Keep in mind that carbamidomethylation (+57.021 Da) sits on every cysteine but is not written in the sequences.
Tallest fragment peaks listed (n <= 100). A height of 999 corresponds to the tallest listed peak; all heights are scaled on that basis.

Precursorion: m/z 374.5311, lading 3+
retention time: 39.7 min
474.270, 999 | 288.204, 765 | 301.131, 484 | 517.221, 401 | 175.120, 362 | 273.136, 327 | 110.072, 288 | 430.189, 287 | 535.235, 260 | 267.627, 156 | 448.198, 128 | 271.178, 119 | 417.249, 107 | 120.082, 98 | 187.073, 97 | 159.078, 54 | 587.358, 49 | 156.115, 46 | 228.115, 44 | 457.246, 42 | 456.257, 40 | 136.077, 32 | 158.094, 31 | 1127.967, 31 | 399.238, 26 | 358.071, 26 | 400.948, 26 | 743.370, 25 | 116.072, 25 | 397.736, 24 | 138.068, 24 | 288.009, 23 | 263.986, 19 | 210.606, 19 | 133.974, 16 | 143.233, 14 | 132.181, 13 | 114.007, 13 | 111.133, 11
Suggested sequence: HYFSLGEIR (prob. 99%)
Modified residues: none
Theoretical neutral mass: 1120.5665 Da
From protein: Polypeptide N-acetylgalactosaminyltransferase 1 (GALNT1, Q10472)
Protein positions: 427-435
Taxon: Homo sapiens
Observed mass: 1120.571 Da
Residues the ladder does not order: H1-Y2
Fragment ions:
175.120 → y1
288.204 → y2
417.249 → y3
474.270 → y4
587.358 → y5
301.131 → b2
448.198 → b3
535.235 → b4
158.094 → y1-NH3
271.178 → y2-NH3
399.238 → y3-H2O
456.257 → y4-H2O
457.246 → y4-NH3
430.189 → b3-H2O
517.221 → b4-H2O
273.136 → a2
159.078 → internal GE-CO
187.073 → internal GE
110.072 → imm(H)
120.082 → imm(F)
136.077 → imm(Y)

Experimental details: The sample was taken from Homo sapiens. The peptides come from proteins digested with trypsin. Fragmentation = HCD.